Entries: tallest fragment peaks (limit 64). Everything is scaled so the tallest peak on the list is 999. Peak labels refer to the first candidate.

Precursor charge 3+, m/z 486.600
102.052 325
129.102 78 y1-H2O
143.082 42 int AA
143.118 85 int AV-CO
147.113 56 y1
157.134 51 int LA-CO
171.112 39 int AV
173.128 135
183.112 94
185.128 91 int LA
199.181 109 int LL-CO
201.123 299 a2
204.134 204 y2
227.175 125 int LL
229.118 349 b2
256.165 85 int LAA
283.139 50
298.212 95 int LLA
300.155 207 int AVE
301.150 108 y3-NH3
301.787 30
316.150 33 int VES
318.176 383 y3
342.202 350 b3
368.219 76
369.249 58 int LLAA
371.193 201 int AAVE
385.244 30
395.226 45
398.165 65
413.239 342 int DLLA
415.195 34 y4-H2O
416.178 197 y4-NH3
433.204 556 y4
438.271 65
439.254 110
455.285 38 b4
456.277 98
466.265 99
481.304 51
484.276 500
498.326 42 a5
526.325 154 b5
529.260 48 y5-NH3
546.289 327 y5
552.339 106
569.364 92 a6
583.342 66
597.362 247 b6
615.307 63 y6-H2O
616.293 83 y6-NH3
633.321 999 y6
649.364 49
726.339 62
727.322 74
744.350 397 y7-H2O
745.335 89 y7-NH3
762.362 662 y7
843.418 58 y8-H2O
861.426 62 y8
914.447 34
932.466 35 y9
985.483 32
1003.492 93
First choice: LDLLAAVESLDNGK (99%)
Modified residues: none
Formula: C63H108N16O23
Calculated monoisotopic mass: 1456.7773 Da
Share of listed intensity explained: 77%
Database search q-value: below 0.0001
Order not fixed by the main ion series: L1-D2

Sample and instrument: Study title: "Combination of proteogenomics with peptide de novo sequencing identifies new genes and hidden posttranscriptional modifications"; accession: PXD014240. Origin (species): Sordaria macrospora. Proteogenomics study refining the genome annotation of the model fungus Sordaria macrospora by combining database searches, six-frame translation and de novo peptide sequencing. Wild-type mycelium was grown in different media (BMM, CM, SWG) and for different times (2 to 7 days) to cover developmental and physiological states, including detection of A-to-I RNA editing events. Sample conditions: strain: R19027 (wild type); genotype: wild type; genome: PRJNA391581; material: mycelium; time: 7 days; medium: BMM liquid medium; method: trypsin digestion, pH 8. Proteolytic enzyme: trypsin.